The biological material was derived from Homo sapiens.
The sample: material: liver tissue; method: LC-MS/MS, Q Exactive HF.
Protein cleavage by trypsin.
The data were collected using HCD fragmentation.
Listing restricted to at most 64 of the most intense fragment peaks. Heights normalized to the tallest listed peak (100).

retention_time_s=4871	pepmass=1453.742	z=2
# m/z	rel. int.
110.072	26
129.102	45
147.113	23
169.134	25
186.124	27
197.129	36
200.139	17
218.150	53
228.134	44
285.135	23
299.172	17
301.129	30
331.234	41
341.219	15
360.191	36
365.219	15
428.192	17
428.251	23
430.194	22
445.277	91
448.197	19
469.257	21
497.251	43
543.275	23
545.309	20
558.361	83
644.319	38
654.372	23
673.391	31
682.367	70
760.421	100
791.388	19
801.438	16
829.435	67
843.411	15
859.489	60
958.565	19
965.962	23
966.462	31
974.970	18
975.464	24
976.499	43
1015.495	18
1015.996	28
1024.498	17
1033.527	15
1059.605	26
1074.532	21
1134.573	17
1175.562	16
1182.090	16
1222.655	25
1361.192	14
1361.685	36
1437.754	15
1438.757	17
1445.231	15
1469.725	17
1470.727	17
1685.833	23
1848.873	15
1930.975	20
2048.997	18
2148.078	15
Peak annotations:
y1 +K	147.113
y2 +A	218.150
y3 +L	331.234
y4 +N	445.277
y5 +I	558.361
y6 +D	673.391
y7 +S	760.421
y8 +V	859.489
y9 +V	958.565
y10 +T	1059.605
y13 +SQY	1437.754
y18	1930.975
y24²⁺	1361.192
b2 +GK	186.124
b5 +PVY	545.309
b6 +H	682.367
b7 +F	829.435
b8 +F	976.499
b9 +G	1033.527
b10 +T	1134.573
b13 +STF	1469.725
b17²⁺	974.970
b18²⁺ +V	1024.498
y1-H2O	129.102
y2-H2O	200.139
y4-NH3	428.251
b4-NH3	365.219
b17-H2O²⁺	965.962
b18-NH3²⁺	1015.996
a6	654.372
a7	801.438
parent-NH3²⁺	1445.231
PV-CO internal	169.134
PV internal	197.129
IN internal	228.134
HF internal	285.135
NLA internal	299.172
YH internal	301.129
INL internal	341.219
PVY internal	360.191
SDIN internal	430.194
YHF internal	448.197
PVYH internal	497.251
PVYHF internal	644.319
PVYHFF internal	791.388
imm. H	110.072
b17-H2O²⁺ 13C	966.462
b17²⁺ 13C	975.464
y24²⁺ 13C	1361.685
y13 13C	1438.757
b13 13C	1470.727
Peptide matches:
1) GKPVYHFFGTSTFSQYTVVSDINLAK, 99%
Modified residues: none | Calculated mass: 2905.4650 Da | Matched intensity: 87% | Bond coverage: 18 of 25 | Protein: All-trans-retinol dehydrogenase [NAD(+)] ADH4 (ADH4, P08319) | Species: Homo sapiens | Order not shown by the fragments: G1-K2, P3-Y5, S11-F13, S14-Y16